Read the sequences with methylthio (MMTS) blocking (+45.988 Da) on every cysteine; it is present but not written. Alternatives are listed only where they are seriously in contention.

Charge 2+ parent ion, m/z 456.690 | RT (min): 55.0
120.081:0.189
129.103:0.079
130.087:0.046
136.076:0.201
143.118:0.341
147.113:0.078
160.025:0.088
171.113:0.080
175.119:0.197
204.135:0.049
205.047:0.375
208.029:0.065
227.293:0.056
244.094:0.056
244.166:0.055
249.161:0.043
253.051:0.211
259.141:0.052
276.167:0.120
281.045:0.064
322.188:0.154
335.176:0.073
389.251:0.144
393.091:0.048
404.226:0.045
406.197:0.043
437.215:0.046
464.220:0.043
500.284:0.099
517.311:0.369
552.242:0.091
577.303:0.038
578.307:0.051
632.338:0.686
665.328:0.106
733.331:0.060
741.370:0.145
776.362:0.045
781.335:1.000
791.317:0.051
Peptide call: MCDQLTR (confident)
Modified residues: only the fixed ones
Formula: C34H61N11O12S3
Explained intensity: 53%
Bonds covered: 6 of 6
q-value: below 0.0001
Labelled peaks: 175.119 is y1 | 244.094 is int. DQ | 253.051 is a2 | 259.141 is y2-NH3 | 276.167 is y2 | 281.045 is b2 | 389.251 is y3 | 393.091 is int. CDQ | 500.284 is y4-NH3 | 517.311 is y4 | 632.338 is y5 | 781.335 is y6

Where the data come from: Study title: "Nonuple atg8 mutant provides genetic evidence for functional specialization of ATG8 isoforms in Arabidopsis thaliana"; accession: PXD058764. The material is from Arabidopsis thaliana. Conditions of this sample: strain: Col-0; material: seedlings, 7-day-old; extract: streptavidin pull-down of biotinylated proteins, on-bead trypsin digest. The peptides result from digestion with trypsin. Mass spectrometer: Orbitrap Exploris 480. Fragmentation method: HCD.